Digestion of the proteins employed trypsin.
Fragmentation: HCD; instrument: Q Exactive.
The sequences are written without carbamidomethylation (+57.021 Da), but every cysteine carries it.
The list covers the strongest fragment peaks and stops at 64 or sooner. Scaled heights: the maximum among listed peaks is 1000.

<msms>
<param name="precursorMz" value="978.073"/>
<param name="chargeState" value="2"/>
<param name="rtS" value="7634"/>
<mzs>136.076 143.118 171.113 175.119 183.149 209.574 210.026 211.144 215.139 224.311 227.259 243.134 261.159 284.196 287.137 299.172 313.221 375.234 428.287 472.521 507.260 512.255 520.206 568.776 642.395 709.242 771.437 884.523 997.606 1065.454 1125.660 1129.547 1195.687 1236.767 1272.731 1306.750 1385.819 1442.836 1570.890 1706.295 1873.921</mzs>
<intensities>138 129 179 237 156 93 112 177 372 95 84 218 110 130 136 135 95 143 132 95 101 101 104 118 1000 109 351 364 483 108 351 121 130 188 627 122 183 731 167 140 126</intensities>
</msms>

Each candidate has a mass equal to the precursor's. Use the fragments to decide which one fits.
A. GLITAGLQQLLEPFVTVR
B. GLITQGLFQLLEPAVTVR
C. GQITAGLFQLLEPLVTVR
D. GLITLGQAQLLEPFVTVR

Candidate B: GLITQGLFQLLEPAVTVR. Matched ions (b and y): 6 for A, 13 for B, 3 for C and 6 for D.

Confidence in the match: confident
What each peak is: 175.119 [y1+]; 375.234 [y3+]; 642.395 [y6+]; 771.437 [y7+]; 884.523 [y8+]; 997.606 [y9+]; 1125.660 [y10+]; 1272.731 [y11+]; 1385.819 [y12+]; 1442.836 [y13+]; 1570.890 [y14+]; 171.113 [b2+]; 284.196 [b3+]; 143.118 [a2+]; 215.139 [internal IT]; 243.134 [internal LE]; 261.159 [internal LF]; 287.137 [internal TQG]; 299.172 [internal QGL]